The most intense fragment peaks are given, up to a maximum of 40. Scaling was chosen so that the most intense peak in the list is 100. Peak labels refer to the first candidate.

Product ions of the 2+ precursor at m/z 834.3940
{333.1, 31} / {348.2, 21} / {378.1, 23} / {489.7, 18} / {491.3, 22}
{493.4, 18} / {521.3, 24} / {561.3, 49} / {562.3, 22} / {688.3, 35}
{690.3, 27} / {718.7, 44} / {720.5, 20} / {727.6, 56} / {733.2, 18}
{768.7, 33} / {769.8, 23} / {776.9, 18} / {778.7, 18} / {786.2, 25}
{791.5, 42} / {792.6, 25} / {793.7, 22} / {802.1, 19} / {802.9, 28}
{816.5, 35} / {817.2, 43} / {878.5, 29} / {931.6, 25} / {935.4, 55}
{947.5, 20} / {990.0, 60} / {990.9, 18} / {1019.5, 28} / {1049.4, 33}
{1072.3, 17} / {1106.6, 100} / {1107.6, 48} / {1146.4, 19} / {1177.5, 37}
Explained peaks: 333.1 (y3 +TGR) | 561.3 (y5 +DI) | 690.3 (y6 +E) | 791.5 (y7 +T) | 878.5 (y8 +S) | 935.4 (y9 +G) | 1049.4 (y10 +N) | 1106.6 (y11 +G) | 1177.5 (y12 +A) | 727.6 (y14++ +M(ox)E) | 491.3 (b4) | 733.2 (b7 +AGN) | 792.6 (y7 iso1) | 1107.6 (y11 iso1)
Match: LTM(ox)EAGNGSTEDITGR, probability 50%; LTM(ox)EAGNGSTEDLTGR, probability 50%

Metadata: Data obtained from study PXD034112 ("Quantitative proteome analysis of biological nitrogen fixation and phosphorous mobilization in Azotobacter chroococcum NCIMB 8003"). The digestion used trypsin. Instrument: Orbitrap Fusion; fragmentation: CID. Fragments were measured at unit resolution, so match them within 0.5 m/z.